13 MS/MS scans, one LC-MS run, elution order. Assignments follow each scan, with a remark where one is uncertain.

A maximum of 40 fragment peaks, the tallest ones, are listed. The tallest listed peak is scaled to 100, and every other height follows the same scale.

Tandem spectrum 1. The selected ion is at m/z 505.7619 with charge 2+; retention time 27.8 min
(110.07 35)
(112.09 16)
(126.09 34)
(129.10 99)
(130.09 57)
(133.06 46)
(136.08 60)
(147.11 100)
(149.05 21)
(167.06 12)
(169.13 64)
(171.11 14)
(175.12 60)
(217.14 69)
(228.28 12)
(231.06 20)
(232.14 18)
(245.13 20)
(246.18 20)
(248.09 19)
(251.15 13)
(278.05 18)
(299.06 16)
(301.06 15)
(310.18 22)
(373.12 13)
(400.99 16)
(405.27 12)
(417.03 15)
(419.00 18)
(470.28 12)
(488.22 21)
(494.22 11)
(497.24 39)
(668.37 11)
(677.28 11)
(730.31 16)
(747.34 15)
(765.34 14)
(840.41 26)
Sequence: (+42.01)-KGDYSTAVK, 0.90
Bonds covered: 4 of 8 | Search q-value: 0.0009 | Protein's organism: Bombyx mori | Measured neutral mass: 1009.509 Da
Matched peaks:
129.10  y1-H2O
130.09  y1-NH3
136.08  immonium Y
147.11  y1
171.11  b1
246.18  y2
488.22  b4-H2O
497.24  parent-NH3^2+
668.37  y6
677.28  b6-NH3
747.34  b7-H2O
765.34  b7
840.41  y8

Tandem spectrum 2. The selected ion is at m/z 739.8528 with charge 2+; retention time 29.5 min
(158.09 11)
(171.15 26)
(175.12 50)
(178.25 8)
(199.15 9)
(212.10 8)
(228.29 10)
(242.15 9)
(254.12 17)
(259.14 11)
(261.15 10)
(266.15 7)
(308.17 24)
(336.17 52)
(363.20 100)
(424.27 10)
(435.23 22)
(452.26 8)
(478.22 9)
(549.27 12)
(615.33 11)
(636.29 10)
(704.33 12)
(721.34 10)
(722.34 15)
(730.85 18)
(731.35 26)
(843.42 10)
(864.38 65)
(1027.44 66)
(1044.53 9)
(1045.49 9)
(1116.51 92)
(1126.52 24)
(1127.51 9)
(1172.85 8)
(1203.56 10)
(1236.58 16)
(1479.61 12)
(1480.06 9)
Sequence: D(-18.01)RVVYGGNSADSTR, 0.90
Bonds covered: 10 of 13 | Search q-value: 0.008 | Measured neutral mass: 1477.691 Da
Matched peaks:
158.09  y1-NH3
171.15  internal VV-CO
175.12  y1
199.15  internal VV
254.12  b2
259.14  y2-NH3
336.17  b3-NH3
363.20  y3
435.23  b4-NH3
452.26  b4
478.22  y4
549.27  y5
615.33  b5
636.29  y6
730.85  parent-H2O^2+
731.35  parent-NH3^2+
843.42  b8
864.38  y9
1027.44  y10
1116.51  b11
1126.52  y11
1203.56  b12

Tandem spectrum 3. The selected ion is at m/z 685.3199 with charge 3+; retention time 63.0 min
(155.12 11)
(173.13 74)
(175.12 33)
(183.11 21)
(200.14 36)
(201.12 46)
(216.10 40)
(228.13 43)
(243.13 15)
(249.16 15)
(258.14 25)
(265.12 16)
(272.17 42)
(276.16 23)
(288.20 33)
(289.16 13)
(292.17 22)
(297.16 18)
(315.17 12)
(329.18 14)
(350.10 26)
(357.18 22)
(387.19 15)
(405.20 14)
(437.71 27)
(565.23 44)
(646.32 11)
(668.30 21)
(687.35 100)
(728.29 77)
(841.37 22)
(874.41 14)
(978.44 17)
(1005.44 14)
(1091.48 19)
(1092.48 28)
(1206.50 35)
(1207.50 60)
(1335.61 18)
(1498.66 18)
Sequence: VTNLEYKN(+0.98)SYIYC(+57.02)EEK, 0.98
Bonds covered: 9 of 15 | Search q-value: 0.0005 | Measured neutral mass: 2052.938 Da
Matched peaks:
173.13  a2
183.11  b2-H2O
201.12  b2
258.14  y2-H2O
276.16  y2
297.16  b3-H2O
315.17  b3
329.18  internal TNL
357.18  internal NLE
387.19  y3-H2O
405.20  y3
565.23  y4
728.29  y5
841.37  y6
1091.48  y8
1206.50  y9

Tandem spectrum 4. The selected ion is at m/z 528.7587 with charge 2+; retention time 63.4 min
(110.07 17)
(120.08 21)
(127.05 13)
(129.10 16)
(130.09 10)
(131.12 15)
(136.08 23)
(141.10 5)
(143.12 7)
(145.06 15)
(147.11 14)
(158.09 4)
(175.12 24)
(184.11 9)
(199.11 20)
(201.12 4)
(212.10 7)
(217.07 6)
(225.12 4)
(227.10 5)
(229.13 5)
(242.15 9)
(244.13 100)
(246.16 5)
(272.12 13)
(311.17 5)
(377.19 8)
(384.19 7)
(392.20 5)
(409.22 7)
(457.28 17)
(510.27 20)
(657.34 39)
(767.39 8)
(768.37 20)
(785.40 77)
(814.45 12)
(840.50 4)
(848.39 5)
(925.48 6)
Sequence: (+57.02)-DVQFTYAR, 0.60; alternatively D(+57.02)VQFTYAR, 0.10; alternatively something else, 0.30
Measured neutral mass: 1055.503 Da
Matched peaks under the best match:
120.08  immonium F
136.08  immonium Y
145.06  a1
158.09  y1-NH3
175.12  y1
229.13  y2-NH3
244.13  a2
246.16  y2
272.12  b2
384.19  y6-H2O^2+
392.20  y3-NH3
409.22  y3
510.27  y4
657.34  y5
767.39  y6-H2O
768.37  y6-NH3
785.40  y6

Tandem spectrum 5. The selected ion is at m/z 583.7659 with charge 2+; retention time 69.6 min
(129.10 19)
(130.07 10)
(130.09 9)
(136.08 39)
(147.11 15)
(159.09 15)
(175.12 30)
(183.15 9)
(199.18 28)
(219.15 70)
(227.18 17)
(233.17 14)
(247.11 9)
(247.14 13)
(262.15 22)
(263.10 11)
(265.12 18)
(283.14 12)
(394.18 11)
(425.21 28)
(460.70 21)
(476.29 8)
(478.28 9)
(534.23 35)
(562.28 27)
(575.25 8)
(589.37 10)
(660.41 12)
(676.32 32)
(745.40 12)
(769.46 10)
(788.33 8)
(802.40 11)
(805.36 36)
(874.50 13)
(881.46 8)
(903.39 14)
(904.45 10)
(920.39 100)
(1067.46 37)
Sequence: VFDENHYSR, 0.99
Bonds covered: 8 of 8 | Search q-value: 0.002 | Measured neutral mass: 1165.517 Da
Matched peaks:
136.08  immonium Y
175.12  y1
219.15  a2
247.14  b2
262.15  y2
263.10  internal FD
394.18  y6-H2O^2+
425.21  y3
460.70  y7^2+
534.23  y8^2+
562.28  y4
676.32  y5
788.33  y6-NH3
805.36  y6
920.39  y7
1067.46  y8

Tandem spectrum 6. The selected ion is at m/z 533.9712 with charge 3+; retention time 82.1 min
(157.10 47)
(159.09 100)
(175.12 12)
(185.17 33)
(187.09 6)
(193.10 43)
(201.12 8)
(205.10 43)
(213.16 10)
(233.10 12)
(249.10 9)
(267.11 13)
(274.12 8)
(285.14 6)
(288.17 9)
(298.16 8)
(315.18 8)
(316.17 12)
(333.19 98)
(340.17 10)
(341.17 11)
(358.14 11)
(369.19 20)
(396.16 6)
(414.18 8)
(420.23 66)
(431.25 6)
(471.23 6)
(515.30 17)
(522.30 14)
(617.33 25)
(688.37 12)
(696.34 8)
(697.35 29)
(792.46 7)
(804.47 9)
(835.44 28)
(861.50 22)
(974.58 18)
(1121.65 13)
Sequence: VLEHFLGPK(+57.02)SFLR, 0.75; alternatively something else, 0.25
Measured neutral mass: 1598.892 Da
Matched peaks:
175.12  y1
185.17  a2
213.16  b2
431.25  y7^2+
522.30  y4
804.47  y6
861.50  y7
974.58  y8
1121.65  y9

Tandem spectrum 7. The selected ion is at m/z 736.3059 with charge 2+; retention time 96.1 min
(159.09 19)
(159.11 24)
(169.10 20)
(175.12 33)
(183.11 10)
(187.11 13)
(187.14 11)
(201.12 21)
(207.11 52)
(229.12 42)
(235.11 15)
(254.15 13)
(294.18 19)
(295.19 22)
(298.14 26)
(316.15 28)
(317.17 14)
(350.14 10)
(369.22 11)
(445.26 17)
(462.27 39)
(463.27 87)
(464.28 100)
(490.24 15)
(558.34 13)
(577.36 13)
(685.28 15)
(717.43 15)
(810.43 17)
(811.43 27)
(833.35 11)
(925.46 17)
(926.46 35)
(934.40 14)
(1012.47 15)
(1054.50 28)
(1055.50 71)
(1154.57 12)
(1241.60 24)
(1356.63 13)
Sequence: SFDWTFC(+57.02)TDYK picked at isotope +2, 0.65; alternatively something else, 0.35
Measured neutral mass: 1470.597 Da (M+2 peak)
Matched peaks:
159.09  immonium W
207.11  a2
235.11  b2
350.14  b3
833.35  y6
934.40  y7

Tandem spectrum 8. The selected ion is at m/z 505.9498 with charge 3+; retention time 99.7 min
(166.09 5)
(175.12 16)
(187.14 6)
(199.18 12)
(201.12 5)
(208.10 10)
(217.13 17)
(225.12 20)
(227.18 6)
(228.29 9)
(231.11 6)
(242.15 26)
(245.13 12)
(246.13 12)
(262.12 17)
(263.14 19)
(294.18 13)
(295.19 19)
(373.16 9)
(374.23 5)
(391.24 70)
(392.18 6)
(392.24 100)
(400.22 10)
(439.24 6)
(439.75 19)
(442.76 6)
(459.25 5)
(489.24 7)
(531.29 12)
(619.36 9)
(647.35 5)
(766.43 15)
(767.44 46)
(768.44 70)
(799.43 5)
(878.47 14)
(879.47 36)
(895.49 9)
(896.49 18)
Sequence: ILHPHNSLLLDPF, 0.75; alternatively something else, 0.25
Measured neutral mass: 1514.828 Da
Matched peaks:
166.09  y1
199.18  a2
227.18  b2
245.13  y2-H2O
263.14  y2
400.22  b7^2+
799.43  b7
895.49  b8-NH3

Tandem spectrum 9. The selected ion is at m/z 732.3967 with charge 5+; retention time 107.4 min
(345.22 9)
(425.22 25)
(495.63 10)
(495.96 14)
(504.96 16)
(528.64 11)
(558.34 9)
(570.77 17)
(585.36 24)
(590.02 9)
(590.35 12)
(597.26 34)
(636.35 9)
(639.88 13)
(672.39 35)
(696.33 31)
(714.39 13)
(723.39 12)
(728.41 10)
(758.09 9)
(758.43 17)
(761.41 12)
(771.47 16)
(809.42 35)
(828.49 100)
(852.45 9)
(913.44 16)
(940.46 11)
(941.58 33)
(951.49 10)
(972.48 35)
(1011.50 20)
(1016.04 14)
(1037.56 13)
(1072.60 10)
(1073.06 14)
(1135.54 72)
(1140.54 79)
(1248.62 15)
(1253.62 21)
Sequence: KILTERPQLQAPHALALFEDHIYYLVGDSYR picked at isotope +1, 0.90
Bonds covered: 13 of 30 | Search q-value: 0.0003 | Measured neutral mass: 3656.947 Da (M+1 peak)
Matched peaks:
425.22  y3
504.96  b13^3+
528.64  b14^3+
585.36  b5
590.02  b16^3+
590.35  b16^3+ M+1
597.26  y5
639.88  b11^2+
696.33  y6
758.09  b20^3+
758.43  b20^3+ M+1
809.42  y7
972.48  y8
1135.54  y9
1248.62  y10

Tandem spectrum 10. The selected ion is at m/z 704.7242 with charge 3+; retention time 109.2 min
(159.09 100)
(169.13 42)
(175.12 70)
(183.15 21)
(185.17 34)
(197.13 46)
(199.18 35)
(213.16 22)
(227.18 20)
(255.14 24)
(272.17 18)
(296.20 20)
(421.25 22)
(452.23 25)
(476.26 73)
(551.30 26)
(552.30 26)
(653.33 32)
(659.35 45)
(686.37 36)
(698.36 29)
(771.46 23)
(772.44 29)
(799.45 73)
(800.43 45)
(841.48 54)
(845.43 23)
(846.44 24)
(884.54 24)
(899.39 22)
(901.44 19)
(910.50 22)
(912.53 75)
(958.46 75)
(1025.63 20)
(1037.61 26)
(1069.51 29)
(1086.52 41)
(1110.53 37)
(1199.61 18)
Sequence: IRFPDGILLQGTFSVYER picked at isotope +1, 0.90
Bonds covered: 8 of 17 | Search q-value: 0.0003 | Protein's organism: Bombyx mori | Measured neutral mass: 2111.151 Da (M+1 peak)
Matched peaks:
175.12  y1
653.33  y5
686.37  b6
771.46  a7
799.45  b7
884.54  a8
901.44  y7
912.53  b8
958.46  y8
1069.51  y9-NH3
1086.52  y9
1199.61  y10

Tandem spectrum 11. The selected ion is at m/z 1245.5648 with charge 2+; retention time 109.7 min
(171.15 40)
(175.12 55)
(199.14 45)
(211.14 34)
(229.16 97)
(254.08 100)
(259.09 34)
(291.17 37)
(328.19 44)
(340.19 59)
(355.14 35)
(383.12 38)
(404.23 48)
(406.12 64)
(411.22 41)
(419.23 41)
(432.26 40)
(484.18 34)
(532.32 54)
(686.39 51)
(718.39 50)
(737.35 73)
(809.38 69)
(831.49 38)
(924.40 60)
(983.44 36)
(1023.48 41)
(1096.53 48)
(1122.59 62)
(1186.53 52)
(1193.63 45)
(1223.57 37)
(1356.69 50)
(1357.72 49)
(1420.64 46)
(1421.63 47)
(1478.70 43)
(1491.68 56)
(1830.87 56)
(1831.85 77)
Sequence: QGWEAGNIDYMGADSFDNIWAK picked at isotope +2, 0.50; alternatively DTWYSGIRSMFEFTMC(+57.02)FRR, 0.10; alternatively something else, 0.40
Measured neutral mass: 2489.115 Da (M+2 peak)
Matched peaks under the best match:
355.14  b3-NH3
404.23  y3
484.18  b4-NH3
1223.57  y11

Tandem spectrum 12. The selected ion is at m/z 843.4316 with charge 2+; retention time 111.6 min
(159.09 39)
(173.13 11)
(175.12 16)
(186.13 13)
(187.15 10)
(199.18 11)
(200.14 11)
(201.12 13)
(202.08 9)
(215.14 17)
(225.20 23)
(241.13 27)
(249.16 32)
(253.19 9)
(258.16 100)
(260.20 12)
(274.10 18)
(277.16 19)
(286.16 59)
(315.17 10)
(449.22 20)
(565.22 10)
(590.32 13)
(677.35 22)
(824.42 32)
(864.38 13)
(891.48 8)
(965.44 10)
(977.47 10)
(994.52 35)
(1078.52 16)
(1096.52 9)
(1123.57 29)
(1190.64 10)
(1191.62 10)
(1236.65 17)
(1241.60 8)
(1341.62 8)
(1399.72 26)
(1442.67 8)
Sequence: WVYLEGIFSGSADIK picked at isotope +1, 0.99
Bonds covered: 8 of 14 | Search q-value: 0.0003 | Measured neutral mass: 1684.849 Da (M+1 peak)
Matched peaks:
159.09  immonium W
249.16  internal YL-CO
258.16  a2
260.20  y2
274.10  internal SAD
277.16  internal YL
286.16  b2
449.22  b3
590.32  y6
677.35  y7
824.42  y8
994.52  y10
1123.57  y11
1236.65  y12
1399.72  y13

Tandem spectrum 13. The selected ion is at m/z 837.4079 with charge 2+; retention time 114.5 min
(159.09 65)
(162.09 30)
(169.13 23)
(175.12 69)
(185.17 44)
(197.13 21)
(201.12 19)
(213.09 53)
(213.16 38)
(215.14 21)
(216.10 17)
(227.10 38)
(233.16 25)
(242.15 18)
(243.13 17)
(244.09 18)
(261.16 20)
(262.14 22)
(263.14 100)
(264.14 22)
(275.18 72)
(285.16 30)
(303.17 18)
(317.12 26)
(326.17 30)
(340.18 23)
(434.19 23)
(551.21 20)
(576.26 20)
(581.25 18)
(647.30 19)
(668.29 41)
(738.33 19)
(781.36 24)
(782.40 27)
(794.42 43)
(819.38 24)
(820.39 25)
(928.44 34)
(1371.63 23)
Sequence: (+42.01)-LFGTDAVFLSFGDDK, 0.85; alternatively something else, 0.15
Bonds covered: 9 of 14 | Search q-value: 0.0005 | Measured neutral mass: 1672.801 Da
Matched peaks:
262.14  y2
275.18  a2
285.16  b2-H2O
303.17  b2
434.19  y4
576.26  b5
581.25  y5
647.30  b6
668.29  y6
781.36  y7
928.44  y8
1371.63  y13

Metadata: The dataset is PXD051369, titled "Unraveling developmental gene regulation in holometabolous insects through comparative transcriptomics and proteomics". Taxonomy: Bombyx mori. Sample conditions: material: whole animal; time: egg, freshly laid (white); stage: egg. Peptides were produced with trypsin as the protease. Data were collected with HCD fragmentation on Orbitrap Exploris 480.